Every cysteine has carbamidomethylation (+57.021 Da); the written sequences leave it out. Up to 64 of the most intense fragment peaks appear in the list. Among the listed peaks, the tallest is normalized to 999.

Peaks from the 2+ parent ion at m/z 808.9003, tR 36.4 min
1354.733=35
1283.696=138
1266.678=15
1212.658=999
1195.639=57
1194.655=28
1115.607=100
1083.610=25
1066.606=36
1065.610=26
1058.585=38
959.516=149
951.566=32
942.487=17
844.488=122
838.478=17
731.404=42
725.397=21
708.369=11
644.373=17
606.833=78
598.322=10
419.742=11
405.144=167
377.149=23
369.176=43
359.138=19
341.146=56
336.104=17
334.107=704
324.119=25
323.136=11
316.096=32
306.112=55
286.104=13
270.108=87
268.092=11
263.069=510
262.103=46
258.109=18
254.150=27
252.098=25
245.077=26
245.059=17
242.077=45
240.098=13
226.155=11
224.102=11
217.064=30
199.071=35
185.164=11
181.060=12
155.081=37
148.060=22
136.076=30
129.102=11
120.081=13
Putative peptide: M(ox)DAAPGVDLSRILNE
Reliability: 0.99
PTMs: oxidation on M1; Formula: C67H113N19O25S; Theoretical neutral mass: 1615.7876 Da; Share of listed intensity explained: 88%; Bond coverage: 11 of 14; Measured neutral mass: 1615.786 Da; Order taken from the database: M1-D2, R11-L13
Peaks accounted for: {"148.060": "y1", "262.103": "y2", "644.373": "y5", "731.404": "y6", "844.488": "y7", "959.516": "y8", "1058.585": "y9", "1115.607": "y10", "1212.658": "y11", "606.833": "y11++", "1283.696": "y12", "1354.733": "y13", "263.069": "b2", "334.107": "b3", "405.144": "b4", "245.077": "y2-NH3", "942.487": "y8-NH3", "1194.655": "y11-H2O", "1195.639": "y11-NH3", "598.322": "y11-NH3++", "1266.678": "y12-NH3", "199.071": "b2-CH4SO", "245.059": "b2-H2O", "270.108": "b3-CH4SO", "316.096": "b3-H2O", "341.146": "b4-CH4SO", "306.112": "a3", "377.149": "a4", "155.081": "int PG", "254.150": "int PGV", "258.109": "int DAA", "369.176": "int PGVD"}

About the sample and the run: Species: Homo sapiens. Conditions of this sample: material: B cell receptor immunoglobulin (gel band); isotype: IgM. Protease: Glu-C. Instrument of acquisition: Orbitrap Exploris 480.